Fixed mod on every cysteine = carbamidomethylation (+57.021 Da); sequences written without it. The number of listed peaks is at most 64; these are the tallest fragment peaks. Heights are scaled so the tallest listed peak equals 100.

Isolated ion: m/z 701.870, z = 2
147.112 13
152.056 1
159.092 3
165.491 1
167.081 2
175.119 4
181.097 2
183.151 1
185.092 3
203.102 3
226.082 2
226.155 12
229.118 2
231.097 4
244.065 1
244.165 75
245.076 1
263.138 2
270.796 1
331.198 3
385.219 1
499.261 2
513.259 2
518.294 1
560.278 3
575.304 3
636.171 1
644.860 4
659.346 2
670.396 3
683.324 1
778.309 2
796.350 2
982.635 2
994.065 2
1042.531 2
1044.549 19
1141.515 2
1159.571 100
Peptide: DLRPLQYSADPK
Confidence in the match: 90%
Close rivals: nothing close
Monoisotopic mass: 1401.7252 Da; Intensity explained: 77%; Backbone bonds with an ion: 5 of 11; Source protein: MICOS complex subunit MIC60-2 (immt-2, Q9XXN2); Residues: 82-93; Protein's organism: Caenorhabditis elegans; Precursor neutral mass: 1401.725 Da; Order not fixed by the main ion series: D1-L2, P4-A9
Marked peaks:
ion	m/z
b10	1159.571
y2	244.165
b9	1044.549
y1	147.112
y2-H2O	226.155
b2	229.118
b3	385.219

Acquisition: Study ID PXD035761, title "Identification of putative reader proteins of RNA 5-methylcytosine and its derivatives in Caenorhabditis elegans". The sample was taken from Caenorhabditis elegans. Conditions of this sample: material: whole worm lysate, RNA bait pulldown; time: gravid adult; medium: NGM plates with E. coli HB101. The proteins had been digested by trypsin. The instrument in this experiment was Q Exactive. Note that fragments of known charge are reported as if singly charged.